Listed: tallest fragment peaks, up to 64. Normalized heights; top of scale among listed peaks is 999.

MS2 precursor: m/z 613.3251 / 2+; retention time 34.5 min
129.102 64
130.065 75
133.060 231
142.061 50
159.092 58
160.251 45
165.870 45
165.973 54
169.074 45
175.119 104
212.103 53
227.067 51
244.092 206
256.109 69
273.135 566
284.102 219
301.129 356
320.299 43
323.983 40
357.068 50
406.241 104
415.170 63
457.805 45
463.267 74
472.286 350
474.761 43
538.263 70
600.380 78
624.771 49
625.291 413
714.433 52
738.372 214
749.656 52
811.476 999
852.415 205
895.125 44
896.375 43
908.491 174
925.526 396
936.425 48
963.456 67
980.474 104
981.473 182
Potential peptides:
  NWNPNKPLSR 99%
Mods: none
Precursor mass error: -0.6 ppm
Intensity explained: 57%
Bond coverage: 5 of 9
Stretches of unproven order: N1-W2, P4-N5, P7-S9
What each peak is: 175.119 = y(1); 472.286 = y(4); 600.380 = y(5); 811.476 = y(7); 406.241 = y(7)++; 925.526 = y(8); 463.267 = y(8)++; 301.129 = b(2); 415.170 = b(3); 908.491 = y(8)-NH3; 284.102 = b(2)-NH3; 273.135 = a(2); 212.103 = int(NP); 159.092 = immonium W

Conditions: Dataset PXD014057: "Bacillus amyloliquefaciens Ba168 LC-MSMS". The sample was sourced from Bacillus amyloliquefaciens. Shotgun proteomic profiling of the secreted proteins of the biocontrol strain Bacillus amyloliquefaciens Ba168 to identify antimicrobial proteins active against apple blue mold (Penicillium expansum). A single culture supernatant protein sample was analysed; no comparative groups. Culture supernatant proteins precipitated with ammonium sulfate, FASP digestion with trypsin, C18 desalting; nanoLC-MS/MS on C18 (60 min gradient) with Q Exactive, positive mode, data-dependent top10 HCD. Sample conditions: strain: Ba168 (CGMCC 6462); material: culture supernatant proteins; medium: inorganic nitrogen medium (glucose, ammonium sulfate); time: 72 h; extract: ammonium sulfate precipitate, tryptic digest. Enzyme used for proteolysis: trypsin. The data come from Q Exactive.